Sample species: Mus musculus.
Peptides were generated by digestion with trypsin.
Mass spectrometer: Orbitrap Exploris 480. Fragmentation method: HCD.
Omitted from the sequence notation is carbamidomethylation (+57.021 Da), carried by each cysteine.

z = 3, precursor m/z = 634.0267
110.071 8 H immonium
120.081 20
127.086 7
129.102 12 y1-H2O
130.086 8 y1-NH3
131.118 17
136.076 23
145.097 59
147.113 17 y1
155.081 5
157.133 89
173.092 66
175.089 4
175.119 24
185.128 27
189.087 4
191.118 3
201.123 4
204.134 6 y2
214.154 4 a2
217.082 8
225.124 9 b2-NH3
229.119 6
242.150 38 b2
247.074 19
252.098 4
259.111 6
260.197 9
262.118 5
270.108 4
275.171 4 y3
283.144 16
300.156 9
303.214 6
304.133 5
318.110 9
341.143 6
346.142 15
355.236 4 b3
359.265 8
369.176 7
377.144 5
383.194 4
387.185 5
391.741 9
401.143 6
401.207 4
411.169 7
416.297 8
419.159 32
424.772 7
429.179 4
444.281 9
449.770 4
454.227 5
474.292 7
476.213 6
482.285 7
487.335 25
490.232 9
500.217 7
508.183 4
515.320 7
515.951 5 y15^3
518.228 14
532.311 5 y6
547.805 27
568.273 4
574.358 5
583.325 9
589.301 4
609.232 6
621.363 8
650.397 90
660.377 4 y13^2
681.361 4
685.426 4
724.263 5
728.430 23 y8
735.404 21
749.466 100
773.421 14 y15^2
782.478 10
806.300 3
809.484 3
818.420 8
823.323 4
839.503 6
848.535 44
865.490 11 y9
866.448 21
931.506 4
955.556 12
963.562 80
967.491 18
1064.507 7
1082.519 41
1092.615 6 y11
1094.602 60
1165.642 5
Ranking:
#1 LQLPENLNIHPVGSLAGK	fairly high, 90%
Modifications: none | Chemical formula: C85H142N24O25 | Calculated mass: 1899.0578 Da | Error: +0.2 ppm | Matched intensity: 12% | Cleavages seen: 10 of 17 | Protein match: Ankyrin repeat and SOCS box protein 6 (Asb6, Q91ZU1) | Location: 338-355 | Observed mass: 1899.058 Da | Order not shown by the fragments: L1-Q2, P4-E5, N6-L7, N8-I9, P11-V12, G13-L15
Apparently also in the isolation window: ALDTMNFDVIK, 2+, precursor 633.82. Ions: b2 185.128, y2 260.197, b3 300.156, y3 359.265, y4 474.292, y5 621.363, y6 735.404, y7 866.448, y8 967.491, y9 1082.519